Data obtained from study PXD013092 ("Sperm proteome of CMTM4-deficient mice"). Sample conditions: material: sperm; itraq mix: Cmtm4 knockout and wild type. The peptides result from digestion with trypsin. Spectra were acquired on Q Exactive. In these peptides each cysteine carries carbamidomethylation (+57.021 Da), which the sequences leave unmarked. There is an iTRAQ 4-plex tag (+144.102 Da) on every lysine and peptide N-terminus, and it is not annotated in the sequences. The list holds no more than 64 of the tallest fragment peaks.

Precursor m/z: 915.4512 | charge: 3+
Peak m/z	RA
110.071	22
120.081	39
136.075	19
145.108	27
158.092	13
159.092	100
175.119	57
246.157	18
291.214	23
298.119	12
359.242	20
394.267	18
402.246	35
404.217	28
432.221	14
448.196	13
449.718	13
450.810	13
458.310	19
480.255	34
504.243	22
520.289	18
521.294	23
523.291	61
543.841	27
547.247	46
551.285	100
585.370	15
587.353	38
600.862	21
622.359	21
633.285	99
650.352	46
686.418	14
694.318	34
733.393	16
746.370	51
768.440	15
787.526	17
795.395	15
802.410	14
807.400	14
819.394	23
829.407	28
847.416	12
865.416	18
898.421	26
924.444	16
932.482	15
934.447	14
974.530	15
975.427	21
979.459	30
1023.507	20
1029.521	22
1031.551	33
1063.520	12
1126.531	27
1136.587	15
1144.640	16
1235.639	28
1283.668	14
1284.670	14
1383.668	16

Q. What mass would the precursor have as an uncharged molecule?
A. 2743.332 Da, found by subtracting 1.00728 from the m/z and multiplying the difference by 3.

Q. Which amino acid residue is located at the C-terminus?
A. Residue: arginine (R).

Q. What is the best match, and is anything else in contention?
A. ETEEITSLWQGSLFNANYDVQR (almost certain)

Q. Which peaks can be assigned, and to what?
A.
| m/z | ion |
|---|---|
| 120.081 | immonium F |
| 136.075 | immonium Y |
| 145.108 | whole tag |
| 158.092 | y1-NH3 |
| 159.092 | immonium W |
| 175.119 | y1 |
| 246.157 | a1 |
| 402.246 | y3 |
| 504.243 | b3 |
| 633.285 | b4 |
| 746.370 | b5 |
| 829.407 | b6-H2O |
| 847.416 | b6 |
| 865.416 | y7 |
| 934.447 | b7 |
| 979.459 | y8 |
| 1029.521 | b8-H2O |
| 1126.531 | y9 |
| 1383.668 | y12 |

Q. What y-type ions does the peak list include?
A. y1, y3, y7, y8, y9 and y12.

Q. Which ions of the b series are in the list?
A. b3, b4, b5, b6 and b7.